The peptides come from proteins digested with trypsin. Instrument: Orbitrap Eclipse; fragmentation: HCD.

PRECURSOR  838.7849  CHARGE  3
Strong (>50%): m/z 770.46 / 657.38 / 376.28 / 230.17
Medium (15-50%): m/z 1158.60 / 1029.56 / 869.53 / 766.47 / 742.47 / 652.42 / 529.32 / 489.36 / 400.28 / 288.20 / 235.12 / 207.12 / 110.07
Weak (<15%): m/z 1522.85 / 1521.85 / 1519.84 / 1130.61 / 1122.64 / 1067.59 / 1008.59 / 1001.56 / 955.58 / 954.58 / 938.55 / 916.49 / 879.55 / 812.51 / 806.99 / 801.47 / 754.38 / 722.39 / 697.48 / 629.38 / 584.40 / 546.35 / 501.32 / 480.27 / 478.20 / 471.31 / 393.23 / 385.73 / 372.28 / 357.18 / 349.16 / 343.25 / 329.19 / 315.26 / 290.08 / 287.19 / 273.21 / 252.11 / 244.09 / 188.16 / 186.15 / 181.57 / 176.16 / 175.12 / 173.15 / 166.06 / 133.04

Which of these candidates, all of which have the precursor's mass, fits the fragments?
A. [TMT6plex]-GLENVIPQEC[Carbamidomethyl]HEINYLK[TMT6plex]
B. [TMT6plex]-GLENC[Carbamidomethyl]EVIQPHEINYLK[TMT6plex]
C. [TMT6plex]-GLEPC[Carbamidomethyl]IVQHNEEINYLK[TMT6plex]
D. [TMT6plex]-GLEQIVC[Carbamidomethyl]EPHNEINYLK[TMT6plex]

The answer is D, [TMT6plex]-GLEQIVC[Carbamidomethyl]EPHNEINYLK[TMT6plex].

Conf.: 99%
Assigned peaks:
m/z 110.07: H immonium
m/z 133.04: C(cam) immonium
m/z 207.12: int PH-28
m/z 230.17: tag ion
m/z 235.12: int PH
m/z 244.09: int NE
m/z 252.11: int HN
m/z 287.19: b1
m/z 290.08: int C[Carbamidomethyl]E
m/z 349.16: int PHN
m/z 357.18: int NEI
m/z 372.28: a2
m/z 376.28: y1
m/z 400.28: b2
m/z 478.20: int EPHN
m/z 489.36: y2
m/z 501.32: a3
m/z 529.32: b3
m/z 629.38: a4
m/z 652.42: y3
m/z 657.38: b4
m/z 742.47: a5
m/z 766.47: y4
m/z 770.46: b5
m/z 869.53: b6
m/z 879.55: y5
m/z 1001.56: a7
m/z 1008.59: y6
m/z 1029.56: b7
m/z 1122.64: y7
m/z 1130.61: a8
m/z 1158.60: b8